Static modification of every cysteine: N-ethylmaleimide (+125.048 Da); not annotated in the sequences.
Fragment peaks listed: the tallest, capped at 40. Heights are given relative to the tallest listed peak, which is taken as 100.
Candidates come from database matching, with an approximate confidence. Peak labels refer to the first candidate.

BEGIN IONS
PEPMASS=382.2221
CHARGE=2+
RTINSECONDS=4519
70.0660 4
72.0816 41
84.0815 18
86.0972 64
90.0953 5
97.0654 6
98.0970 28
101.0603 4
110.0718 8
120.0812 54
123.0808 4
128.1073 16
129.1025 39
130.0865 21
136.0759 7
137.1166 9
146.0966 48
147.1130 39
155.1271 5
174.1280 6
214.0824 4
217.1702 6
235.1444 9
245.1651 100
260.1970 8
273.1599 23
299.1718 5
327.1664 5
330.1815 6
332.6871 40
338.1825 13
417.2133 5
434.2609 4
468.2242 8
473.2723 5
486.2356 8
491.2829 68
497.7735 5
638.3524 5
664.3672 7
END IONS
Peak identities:
ion	m/z
imm. V	72.0816
imm. K-NH3	84.0815
imm. L/I	86.0972
a1	98.0970
imm. F	120.0812
y1-H2O	129.1025
y1-NH3	130.0865
y1	147.1130
a2	245.1651
y2	260.1970
b2	273.1599
b3	330.1815
b4	417.2133
y4	434.2609
y5-H2O	473.2723
b5-H2O	486.2356
y5	491.2829
y6	638.3524
Best match: [Delta:H(2)C(2)]-VFGSSIK (prob. 80%)
Measured neutral mass: 762.430 Da

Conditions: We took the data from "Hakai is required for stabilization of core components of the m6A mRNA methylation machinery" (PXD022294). The sample was sourced from Drosophila melanogaster. Conditions of this sample: strain: S2R+; material: cells; silac mix: Hakai knockdown (heavy) vs lacZ control knockdown (light), forward. Protein digestion was performed with trypsin. The instrument in this experiment was Q Exactive Plus; ions were fragmented by HCD.